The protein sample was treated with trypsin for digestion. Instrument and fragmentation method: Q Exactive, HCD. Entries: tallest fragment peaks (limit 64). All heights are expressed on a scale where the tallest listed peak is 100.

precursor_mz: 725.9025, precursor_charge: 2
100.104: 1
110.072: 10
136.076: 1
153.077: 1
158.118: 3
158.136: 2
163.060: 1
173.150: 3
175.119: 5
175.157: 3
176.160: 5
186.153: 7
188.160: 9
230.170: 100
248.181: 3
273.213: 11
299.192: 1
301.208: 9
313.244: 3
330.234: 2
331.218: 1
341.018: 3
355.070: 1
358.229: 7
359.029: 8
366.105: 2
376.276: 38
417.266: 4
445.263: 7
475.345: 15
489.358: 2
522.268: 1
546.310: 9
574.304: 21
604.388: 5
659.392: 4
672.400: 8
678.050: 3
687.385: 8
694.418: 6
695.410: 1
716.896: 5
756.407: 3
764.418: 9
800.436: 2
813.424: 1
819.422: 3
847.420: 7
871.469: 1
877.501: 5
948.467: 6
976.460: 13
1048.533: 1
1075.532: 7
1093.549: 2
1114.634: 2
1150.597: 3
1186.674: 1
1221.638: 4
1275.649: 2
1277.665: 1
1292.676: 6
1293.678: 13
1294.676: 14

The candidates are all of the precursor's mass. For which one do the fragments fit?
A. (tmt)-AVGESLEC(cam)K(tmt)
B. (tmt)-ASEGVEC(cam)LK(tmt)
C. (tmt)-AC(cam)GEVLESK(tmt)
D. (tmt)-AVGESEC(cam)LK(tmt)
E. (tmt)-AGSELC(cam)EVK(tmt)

E, namely (tmt)-AGSELC(cam)EVK(tmt).

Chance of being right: 0.99
Peak annotations: 230.170 is intact tag, 376.276 is y1, 574.304 is b4, 475.345 is y2, 976.460 is b7, 273.213 is a1, 301.208 is b1, 764.418 is y4, 546.310 is a4, 687.385 is b5, 358.229 is b2, 847.420 is b6, 445.263 is b3, 1075.532 is b8, 948.467 is a7, 877.501 is y5, 604.388 is y3, 716.896 is precursor-H2O^2, 659.392 is a5, 417.266 is a3, 1150.597 is y8, 819.422 is a6, 330.234 is a2